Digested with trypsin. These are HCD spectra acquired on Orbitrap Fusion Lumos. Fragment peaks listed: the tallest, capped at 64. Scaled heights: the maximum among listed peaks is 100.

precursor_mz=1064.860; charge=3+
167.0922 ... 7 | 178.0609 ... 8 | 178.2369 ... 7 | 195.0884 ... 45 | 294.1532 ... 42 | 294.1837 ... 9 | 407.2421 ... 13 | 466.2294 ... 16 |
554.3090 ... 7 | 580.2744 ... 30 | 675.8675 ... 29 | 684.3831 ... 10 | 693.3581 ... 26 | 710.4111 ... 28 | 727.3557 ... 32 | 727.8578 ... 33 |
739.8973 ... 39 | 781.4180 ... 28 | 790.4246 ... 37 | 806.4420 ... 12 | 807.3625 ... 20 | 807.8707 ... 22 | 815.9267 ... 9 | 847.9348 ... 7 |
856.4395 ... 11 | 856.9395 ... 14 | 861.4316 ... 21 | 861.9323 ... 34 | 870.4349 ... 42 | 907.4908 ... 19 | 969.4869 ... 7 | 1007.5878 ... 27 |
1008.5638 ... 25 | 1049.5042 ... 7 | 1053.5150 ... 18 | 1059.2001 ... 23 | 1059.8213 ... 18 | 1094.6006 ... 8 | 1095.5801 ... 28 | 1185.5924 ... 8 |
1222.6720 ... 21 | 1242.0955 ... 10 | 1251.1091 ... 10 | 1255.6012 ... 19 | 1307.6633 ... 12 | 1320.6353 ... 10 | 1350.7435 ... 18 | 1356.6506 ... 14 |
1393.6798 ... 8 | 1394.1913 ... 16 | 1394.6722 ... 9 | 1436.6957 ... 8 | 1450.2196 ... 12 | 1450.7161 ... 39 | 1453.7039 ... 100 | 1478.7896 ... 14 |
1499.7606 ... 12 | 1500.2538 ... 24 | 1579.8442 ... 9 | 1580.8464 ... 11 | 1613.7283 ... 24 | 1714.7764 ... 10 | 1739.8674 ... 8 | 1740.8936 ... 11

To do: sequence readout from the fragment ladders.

A precursor at m/z 1064.860 with charge 3+ means a neutral mass of 3191.558 Da.

For the y series, read from the C-terminus and start from water plus a proton (19.018):
y2 294.1837: +275.1659 = a gap, perhaps F + K
y4 466.2294: +172.0457 = a gap, perhaps D + G
y5 580.2744: +114.0450 = N
y6 693.3581: +113.0837 = L/I
y7 806.4420: +113.0839 = L/I
y8 907.4908: +101.0488 = T
y10 1095.5801: +188.0893 = a gap, perhaps S + T
y11 1255.6012: +160.0211 = C(+57.02)
y12 1356.6506: +101.0494 = T
y13 1453.7039: +97.0533 = P
y14 1613.7283: +160.0244 = C(+57.02)
y15 1714.7764: +101.0481 = T
Last y ion to whole peptide (MH+): 1477.79 = an open gap

The b-ion series, read from the N-terminus, with a start of 1.007 (one proton):
b2 195.0884: +194.0811 = a gap, perhaps G + H
b3 294.1532: +99.0648 = V
b4 407.2421: +113.0889 = L/I
b5 554.3090: +147.0669 = F
b6 710.4111: +156.1021 = R
b 1007.5878: +297.1767 = an open gap
b 1094.6006: +87.0128 = S
b 1222.6720: +128.0714 = Q
b 1350.7435: +128.0715 = Q
b 1478.7896: +128.0461 = Q
b 1579.8442: +101.0546 = T
b 1739.8674: +160.0232 = C(+57.02)

Reading, N- to C-terminus: {194.0811}VLFR{297.1767}SQQQTC(+57.02)PTC(+57.02){188.0893}TLLN{172.0457}{275.1659} (unresolved stretches are given as masses). Each L may be isoleucine.

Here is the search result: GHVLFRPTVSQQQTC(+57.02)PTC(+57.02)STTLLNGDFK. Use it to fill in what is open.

- GH: calculated 194.080, observed 194.0811
- PTV: calculated 297.169, observed 297.1767
- ST: calculated 188.080, observed 188.0893
- GD: calculated 172.048, observed 172.0457
- FK: calculated 275.163, observed 275.1659
The peptide's calculated mass is 3191.549 Da.

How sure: 99%
Identified fragments:
167.09,a2
195.09,b2
294.15,b3
294.18,y2
407.24,b4
466.23,y4
554.31,b5
580.27,y5
675.87,b12++
693.36,y6
710.41,b6
727.36,y13++
727.86,y13++ iso1
739.90,b13++
781.42,b14-H2O++
790.42,b14++
806.44,y7
807.36,y14++
807.87,y14++ iso1
861.43,b15-H2O++
861.93,b15-NH3++
870.43,b15++
907.49,y8
969.49,b17++
1007.59,b9
1049.50,b18++
1059.20,precursor-NH3+++
1094.60,b10
1095.58,y10
1222.67,b11
1242.10,y22++
1255.60,y11
1350.74,b12
1356.65,y12
1393.68,y24++
1394.19,y24++ iso1
1436.70,y13-NH3
1450.22,b26++
1450.72,b26++ iso1
1453.70,y13
1478.79,b13
1499.76,y26++
1500.25,y26++ iso1
1579.84,b14
1580.85,b14 iso1
1613.73,y14
1714.78,y15
1739.87,b15